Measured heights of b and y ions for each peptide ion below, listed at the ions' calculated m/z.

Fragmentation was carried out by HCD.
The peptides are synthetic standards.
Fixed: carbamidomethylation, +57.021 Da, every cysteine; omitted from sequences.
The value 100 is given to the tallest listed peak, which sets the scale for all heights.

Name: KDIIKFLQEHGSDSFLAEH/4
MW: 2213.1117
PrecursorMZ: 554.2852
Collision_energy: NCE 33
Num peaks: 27
156.077 100 y(1)+
235.124 8 y(4)++
244.129 6 b(2)+
285.119 13 y(2)+
308.658 2 y(5)++
356.156 28 y(3)+
357.213 6 b(3)+
418.240 2 b(10)+++
437.247 2 b(11)+++
469.241 22 y(4)+
504.600 6 b(13)+++
533.611 3 b(14)+++
582.281 2 y(15)+++
598.392 3 b(5)+
616.309 5 y(5)+
626.856 1 b(10)++
696.013 4 y(18)+++
703.341 4 y(6)+
735.336 3 y(13)++
756.396 4 b(13)++
799.912 7 b(14)++
808.871 3 y(14)++
818.368 2 y(7)+
872.918 2 y(15)++
873.446 4 b(15)++
905.400 1 y(8)+
962.421 2 y(9)+

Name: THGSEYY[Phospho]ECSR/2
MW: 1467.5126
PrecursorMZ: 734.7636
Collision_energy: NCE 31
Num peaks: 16
175.119 3 y(1)+
239.114 72 b(2)+
262.151 2 y(2)+
296.135 11 b(3)+
383.167 5 b(4)+
422.182 4 y(3)+
512.210 5 b(5)+
551.224 4 y(4)+
684.240 44 y(10)++
794.254 8 y(5)+
918.303 2 b(7)+
957.317 16 y(6)+
1047.346 2 b(8)+
1086.360 3 y(7)+
1173.392 17 y(8)+
1230.413 100 y(9)+

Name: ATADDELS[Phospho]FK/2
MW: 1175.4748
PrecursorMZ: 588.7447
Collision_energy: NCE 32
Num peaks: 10
147.113 45 y(1)+
173.092 100 b(2)+
294.181 16 y(2)+
359.156 9 b(4)+
461.180 17 y(3)+
574.264 10 y(4)+
703.306 8 y(5)+
818.333 33 y(6)+
933.360 40 y(7)+
1004.397 57 y(8)+

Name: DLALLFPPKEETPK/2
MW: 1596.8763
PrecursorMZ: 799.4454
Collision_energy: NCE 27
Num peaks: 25
147.113 1 y(1)+
229.118 12 b(2)+
244.166 19 y(2)+
300.155 47 b(3)+
345.213 4 y(3)+
413.239 48 b(4)+
463.253 8 y(8)++
474.256 3 y(4)+
526.324 31 b(5)+
536.787 5 y(9)++
593.329 5 y(10)++
603.298 2 y(5)+
649.871 11 y(11)++
673.392 11 b(6)+
685.390 10 y(12)++
741.932 4 y(13)++
828.446 7 y(7)+
925.499 100 y(8)+
1072.567 47 y(9)+
1124.635 2 b(10)+
1185.651 20 y(10)+
1253.678 3 b(11)+
1298.735 5 y(11)+
1354.725 9 b(12)+
1369.773 2 y(12)+

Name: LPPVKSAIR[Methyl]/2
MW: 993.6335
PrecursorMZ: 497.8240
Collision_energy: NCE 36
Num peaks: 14
189.135 9 y(1)+
211.144 12 b(2)+
294.695 3 y(5)++
308.197 2 b(3)+
344.229 2 y(6)++
373.256 2 y(3)+
392.756 37 y(7)++
441.282 85 y(8)++
460.288 13 y(4)+
588.383 23 y(5)+
687.451 13 y(6)+
693.429 1 b(7)+
784.504 100 y(7)+
881.557 4 y(8)+

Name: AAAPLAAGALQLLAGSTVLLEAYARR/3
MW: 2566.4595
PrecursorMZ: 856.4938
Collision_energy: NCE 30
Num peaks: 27
143.081 25 b(2)+
175.119 5 y(1)+
214.119 16 b(3)+
311.171 11 b(4)+
318.682 2 y(5)++
424.255 33 b(5)+
495.293 33 b(6)+
496.288 9 y(8)++
566.330 13 b(7)+
623.351 5 b(8)+
636.358 3 y(5)+
639.862 2 y(11)++
668.373 10 y(12)++
694.388 3 b(9)+
703.891 12 y(13)++
760.433 20 y(14)++
807.472 1 b(10)+
816.975 22 y(15)++
881.005 33 y(16)++
937.547 36 y(17)++
973.065 22 y(18)++
1001.576 100 y(19)++
1037.094 82 y(20)++
1072.613 73 y(21)++
1129.155 18 y(22)++
1177.681 30 y(23)++
1213.200 2 y(24)++

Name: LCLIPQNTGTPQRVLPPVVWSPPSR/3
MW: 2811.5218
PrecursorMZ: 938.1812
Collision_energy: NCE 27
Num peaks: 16
274.122 23 b(2)+
387.206 44 b(3)+
500.290 7 b(4)+
561.309 7 y(10)++
789.925 1 b(14)++
857.991 2 y(15)++
937.026 1 y(17)++
987.550 1 y(18)++
1024.557 1 y(9)+
1044.571 3 y(19)++
1108.600 1 y(20)++
1121.610 8 y(10)+
1135.628 1 b(20)++
1157.127 100 y(21)++
1213.669 7 y(22)++
1270.211 7 y(23)++

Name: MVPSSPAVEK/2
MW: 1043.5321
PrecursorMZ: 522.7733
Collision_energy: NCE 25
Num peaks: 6
231.116 10 b(2)+
407.719 100 y(8)++
543.314 1 y(5)+
630.346 2 y(6)+
717.378 3 y(7)+
814.430 31 y(8)+

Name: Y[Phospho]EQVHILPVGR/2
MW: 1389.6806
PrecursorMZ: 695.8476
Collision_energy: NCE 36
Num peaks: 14
175.119 58 y(1)+
232.140 17 y(2)+
271.176 4 y(5)++
373.080 36 b(2)+
396.248 19 y(7)++
428.262 100 y(4)+
501.138 23 b(3)+
541.346 80 y(5)+
654.430 67 y(6)+
737.265 44 b(5)+
791.489 92 y(7)+
850.349 18 b(6)+
890.557 21 y(8)+
963.434 6 b(7)+

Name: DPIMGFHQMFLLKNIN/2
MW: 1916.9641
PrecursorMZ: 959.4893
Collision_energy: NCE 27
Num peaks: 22
133.061 15 y(1)+
213.087 13 b(2)+
326.171 41 b(3)+
457.212 10 b(4)+
488.283 44 y(4)+
514.233 14 b(5)+
601.367 19 y(5)+
602.768 10 b(10)++
659.310 19 b(11)++
715.852 10 b(12)++
779.899 24 b(13)++
798.360 15 b(7)+
836.921 89 b(14)++
893.463 100 b(15)++
901.976 95 y(15)++
926.419 12 b(8)+
1057.459 11 b(9)+
1204.528 17 b(10)+
1257.677 13 y(10)+
1317.612 46 b(11)+
1430.696 31 b(12)+
1461.767 10 y(12)+

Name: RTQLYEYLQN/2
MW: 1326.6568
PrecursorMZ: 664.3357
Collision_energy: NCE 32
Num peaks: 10
133.061 21 y(1)+
261.119 18 y(2)+
374.203 3 y(3)+
396.206 5 b(6)++
499.299 12 b(4)+
662.362 19 b(5)+
791.405 100 b(6)+
954.468 89 b(7)+
1067.552 49 b(8)+
1195.611 22 b(9)+

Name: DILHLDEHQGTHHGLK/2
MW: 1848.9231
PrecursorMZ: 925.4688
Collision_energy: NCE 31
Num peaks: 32
147.113 9 y(1)+
229.118 27 b(2)+
317.218 33 y(3)+
342.202 3 b(3)+
454.277 42 y(4)+
479.261 79 b(4)+
591.336 18 y(5)+
592.345 27 b(5)+
686.342 15 y(12)++
692.384 6 y(6)+
698.834 9 b(12)++
707.372 33 b(6)+
749.405 33 y(7)+
754.871 100 y(13)++
767.363 18 b(13)++
795.874 27 b(14)++
811.413 42 y(14)++
836.415 21 b(7)+
852.416 30 b(15)++
867.955 15 y(15)++
877.464 15 y(8)+
973.474 12 b(8)+
1014.523 36 y(9)+
1101.532 12 b(9)+
1143.565 30 y(10)+
1158.554 6 b(10)+
1258.592 70 y(11)+
1259.601 9 b(11)+
1371.676 61 y(12)+
1396.660 18 b(12)+
1508.735 24 y(13)+
1533.719 6 b(13)+

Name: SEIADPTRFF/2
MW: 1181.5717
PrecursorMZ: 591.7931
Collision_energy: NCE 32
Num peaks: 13
166.086 4 y(1)+
217.082 50 b(2)+
313.155 2 y(2)+
330.166 12 b(3)+
334.182 3 y(5)++
401.203 2 b(4)+
469.256 1 y(3)+
570.303 3 y(4)+
667.356 100 y(5)+
782.383 22 y(6)+
853.420 32 y(7)+
870.432 2 b(8)+
966.504 13 y(8)+